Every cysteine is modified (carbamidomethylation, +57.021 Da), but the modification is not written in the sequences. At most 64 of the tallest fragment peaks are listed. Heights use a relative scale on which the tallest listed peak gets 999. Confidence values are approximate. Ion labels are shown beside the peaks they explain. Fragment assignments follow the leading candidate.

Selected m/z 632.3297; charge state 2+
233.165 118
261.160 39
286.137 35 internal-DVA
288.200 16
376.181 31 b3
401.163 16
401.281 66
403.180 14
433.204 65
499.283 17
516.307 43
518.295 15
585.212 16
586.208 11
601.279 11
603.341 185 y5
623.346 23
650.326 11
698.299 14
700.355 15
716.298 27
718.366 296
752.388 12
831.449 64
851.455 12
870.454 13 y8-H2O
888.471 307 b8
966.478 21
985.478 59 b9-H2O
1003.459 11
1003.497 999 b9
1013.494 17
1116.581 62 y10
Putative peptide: FDLDVAVKDNK (60%) / FLDDVAVKDNK (30%)
Observed mass: 1262.645 Da

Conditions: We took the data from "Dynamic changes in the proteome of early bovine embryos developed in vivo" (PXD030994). Organism(s): Bos taurus. Recorded for this sample: strain: Holstein (donor dams); material: pooled embryos; setting: developed in vivo; time: 8-12 cell stage. The enzyme used for digestion was trypsin. The instrument was timsTOF Pro.